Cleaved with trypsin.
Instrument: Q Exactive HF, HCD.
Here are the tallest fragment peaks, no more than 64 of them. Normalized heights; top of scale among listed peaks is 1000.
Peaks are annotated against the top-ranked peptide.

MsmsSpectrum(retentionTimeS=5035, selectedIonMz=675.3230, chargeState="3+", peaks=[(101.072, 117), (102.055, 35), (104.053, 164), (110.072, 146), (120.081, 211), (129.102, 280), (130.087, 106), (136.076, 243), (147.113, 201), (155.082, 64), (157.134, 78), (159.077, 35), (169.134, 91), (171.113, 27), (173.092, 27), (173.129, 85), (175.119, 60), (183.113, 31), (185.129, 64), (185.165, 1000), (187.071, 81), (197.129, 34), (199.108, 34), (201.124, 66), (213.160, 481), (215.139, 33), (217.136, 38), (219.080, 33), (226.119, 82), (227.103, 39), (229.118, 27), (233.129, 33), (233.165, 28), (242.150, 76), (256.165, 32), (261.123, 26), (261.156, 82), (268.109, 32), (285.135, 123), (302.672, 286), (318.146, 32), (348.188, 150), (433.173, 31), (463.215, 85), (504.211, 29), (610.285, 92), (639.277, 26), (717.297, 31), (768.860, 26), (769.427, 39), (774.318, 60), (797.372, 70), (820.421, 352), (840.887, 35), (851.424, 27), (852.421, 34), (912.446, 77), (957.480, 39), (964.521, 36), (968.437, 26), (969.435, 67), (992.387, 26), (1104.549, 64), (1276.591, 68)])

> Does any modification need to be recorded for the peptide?
Modifications to report: none.

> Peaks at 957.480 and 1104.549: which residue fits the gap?
A gap of 147.069 fits phenylalanine (F), residue mass 147.068.

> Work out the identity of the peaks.
M immonium = 104.053, H immonium = 110.072, F immonium = 120.081, y1-H2O = 129.102, y1-NH3 = 130.087, Y immonium = 136.076, y1 = 147.113, GP internal = 155.082, a2 = 185.165, b2 = 213.160, MS internal = 219.080, PY-CO internal = 233.129, PY internal = 261.123, y2 = 261.156, FH internal = 285.135, GPY internal = 318.146, y3 = 348.188, PYGD internal = 433.173, y4 = 463.215, y5 = 610.285, PYGDFH internal = 717.297, y13++ = 768.860, y14++ = 797.372, y7 = 820.421, y15++ = 840.887, y8 = 957.480, y9 = 1104.549, y11 = 1276.591

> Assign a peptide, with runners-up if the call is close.
VIMSGPYGDFHPIFDSNK
Confidence in the match: highly likely

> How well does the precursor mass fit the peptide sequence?
With a calculated m/z of 675.3243, the error comes to -1.9 ppm.

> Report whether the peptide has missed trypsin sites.
There are none.

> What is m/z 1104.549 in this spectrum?
The signal at m/z 1104.549 corresponds to y9, namely the last 9 residues (FHPIFDSNK), charge 1+.